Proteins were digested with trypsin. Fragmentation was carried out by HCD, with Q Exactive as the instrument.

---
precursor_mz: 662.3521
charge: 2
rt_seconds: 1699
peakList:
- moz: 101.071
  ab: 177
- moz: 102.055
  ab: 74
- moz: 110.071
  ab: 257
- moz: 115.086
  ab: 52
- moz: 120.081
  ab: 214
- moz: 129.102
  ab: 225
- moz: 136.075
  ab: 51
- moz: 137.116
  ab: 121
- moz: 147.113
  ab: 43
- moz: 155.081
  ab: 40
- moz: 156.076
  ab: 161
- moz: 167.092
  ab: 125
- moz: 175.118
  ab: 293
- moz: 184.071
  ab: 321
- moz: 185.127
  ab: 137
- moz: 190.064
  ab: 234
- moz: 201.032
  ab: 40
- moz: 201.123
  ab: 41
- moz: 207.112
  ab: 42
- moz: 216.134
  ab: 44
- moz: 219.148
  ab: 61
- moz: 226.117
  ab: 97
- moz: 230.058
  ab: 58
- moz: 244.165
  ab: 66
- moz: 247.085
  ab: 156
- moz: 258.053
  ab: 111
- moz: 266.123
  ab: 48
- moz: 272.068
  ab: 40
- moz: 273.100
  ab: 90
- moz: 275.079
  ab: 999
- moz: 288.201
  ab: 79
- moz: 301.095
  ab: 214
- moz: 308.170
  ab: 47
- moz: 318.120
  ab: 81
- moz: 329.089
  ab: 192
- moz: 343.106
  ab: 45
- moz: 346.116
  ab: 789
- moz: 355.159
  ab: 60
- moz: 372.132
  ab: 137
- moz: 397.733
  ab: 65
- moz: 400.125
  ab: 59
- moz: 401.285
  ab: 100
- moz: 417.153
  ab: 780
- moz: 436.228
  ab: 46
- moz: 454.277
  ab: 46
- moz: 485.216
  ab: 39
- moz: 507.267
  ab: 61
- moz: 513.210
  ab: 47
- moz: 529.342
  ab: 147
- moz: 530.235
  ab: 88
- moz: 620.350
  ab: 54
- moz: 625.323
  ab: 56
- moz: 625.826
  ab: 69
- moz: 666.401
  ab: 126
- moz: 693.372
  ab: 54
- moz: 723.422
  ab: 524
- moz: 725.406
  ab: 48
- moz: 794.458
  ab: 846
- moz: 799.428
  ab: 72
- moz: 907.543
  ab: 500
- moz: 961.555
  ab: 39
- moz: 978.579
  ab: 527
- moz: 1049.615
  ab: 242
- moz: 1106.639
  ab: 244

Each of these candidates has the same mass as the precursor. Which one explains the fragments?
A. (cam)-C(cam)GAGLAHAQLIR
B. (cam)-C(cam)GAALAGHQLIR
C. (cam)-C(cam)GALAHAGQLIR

Option B: (cam)-C(cam)GAALAGHQLIR.

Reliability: 90%
Fragment assignments: immonium Q at 101.071; immonium H at 110.071; y1 at 175.118; int. AL at 185.127; a1 at 190.064; a2 at 247.085; int. HQ at 266.123; b2 at 275.079; y2 at 288.201; a3 at 318.120; b3 at 346.116; y7^2+ at 397.733; y3 at 401.285; b4 at 417.153; int. GHQL at 436.228; y8^2+ at 454.277; y4 at 529.342; b5 at 530.235; y5 at 666.401; y6 at 723.422; y7 at 794.458; y8 at 907.543; y9-NH3 at 961.555; y9 at 978.579; y10 at 1049.615; y11 at 1106.639